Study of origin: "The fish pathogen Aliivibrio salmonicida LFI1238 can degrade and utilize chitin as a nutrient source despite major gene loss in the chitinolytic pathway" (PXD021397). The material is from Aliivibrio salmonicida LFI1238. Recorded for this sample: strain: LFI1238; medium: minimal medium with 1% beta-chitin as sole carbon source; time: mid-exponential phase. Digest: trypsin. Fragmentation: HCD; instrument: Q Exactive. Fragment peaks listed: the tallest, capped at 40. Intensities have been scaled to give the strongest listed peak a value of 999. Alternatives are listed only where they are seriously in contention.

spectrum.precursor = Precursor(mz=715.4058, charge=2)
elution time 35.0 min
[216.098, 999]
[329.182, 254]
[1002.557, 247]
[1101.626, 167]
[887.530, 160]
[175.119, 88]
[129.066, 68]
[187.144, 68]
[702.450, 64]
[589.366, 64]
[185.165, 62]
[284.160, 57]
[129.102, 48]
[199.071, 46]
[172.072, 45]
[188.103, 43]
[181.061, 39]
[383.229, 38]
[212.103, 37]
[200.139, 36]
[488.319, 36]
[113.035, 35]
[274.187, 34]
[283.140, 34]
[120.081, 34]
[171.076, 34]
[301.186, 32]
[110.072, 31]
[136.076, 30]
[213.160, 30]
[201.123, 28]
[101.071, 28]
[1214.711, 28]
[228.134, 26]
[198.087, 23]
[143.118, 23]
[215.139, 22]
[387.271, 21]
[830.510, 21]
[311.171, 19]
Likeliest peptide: TNIVDGQLTTIVR
Posterior probability: 0.99
Mass error: +2.4 ppm | Share of listed intensity explained: 82% | Protein match: Chemotaxis protein CheA (cheA, B6EJB7) | Observed mass: 1428.797 Da
Identified fragments: 101.071: imm. Q, 175.119: y1+, 185.165: IV-CO internal, 187.144: LT-CO internal, 188.103: a2+, 198.087: b2-H2O+, 199.071: b2-NH3+, 200.139: NI-CO internal, 213.160: IV internal, 215.139: LT internal, 216.098: b2+, 228.134: NI internal, 274.187: y2+, 301.186: a3+, 311.171: b3-H2O+, 329.182: b3+, 387.271: y3+, 488.319: y4+, 589.366: y5+, 702.450: y6+, 830.510: y7+, 887.530: y8+, 1002.557: y9+, 1101.626: y10+, 1214.711: y11+